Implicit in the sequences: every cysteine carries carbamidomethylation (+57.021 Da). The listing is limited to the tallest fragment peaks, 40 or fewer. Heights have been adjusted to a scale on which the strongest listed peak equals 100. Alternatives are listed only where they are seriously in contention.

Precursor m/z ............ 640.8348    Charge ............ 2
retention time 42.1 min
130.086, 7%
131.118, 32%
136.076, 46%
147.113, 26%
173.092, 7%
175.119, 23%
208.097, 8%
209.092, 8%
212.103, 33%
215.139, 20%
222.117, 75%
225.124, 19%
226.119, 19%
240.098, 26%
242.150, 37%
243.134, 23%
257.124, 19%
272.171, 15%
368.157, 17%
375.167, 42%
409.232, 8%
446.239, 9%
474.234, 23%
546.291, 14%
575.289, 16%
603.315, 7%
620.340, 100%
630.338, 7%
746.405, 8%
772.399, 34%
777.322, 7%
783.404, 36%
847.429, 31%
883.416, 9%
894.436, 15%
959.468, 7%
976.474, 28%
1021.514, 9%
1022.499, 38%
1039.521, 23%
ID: IQQQYPNYVK
Confidence: 0.90
Next best: none in contention
Modifications: none; Formula: C59H89N15O17; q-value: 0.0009; Protein's organism: Cajanus cajan; Observed mass: 1279.655 Da
Peak labels: {"y1": 147.113, "y5": 620.340, "y6": 783.404, "y8": 1039.521, "b2": 242.150, "y1-NH3": 130.086, "y5-NH3": 603.315, "y7-NH3": 894.436, "y8-NH3": 1022.499, "b2-NH3": 225.124, "internal YPN": 375.167, "internal PNYV": 474.234, "imm. Y": 136.076}

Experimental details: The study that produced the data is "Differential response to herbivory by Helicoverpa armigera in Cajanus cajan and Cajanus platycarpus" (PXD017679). Taxon: Cajanus cajan. Experimental condition: material: leaf. The digestion used trypsin. The instrument in this experiment was Q Exactive HF.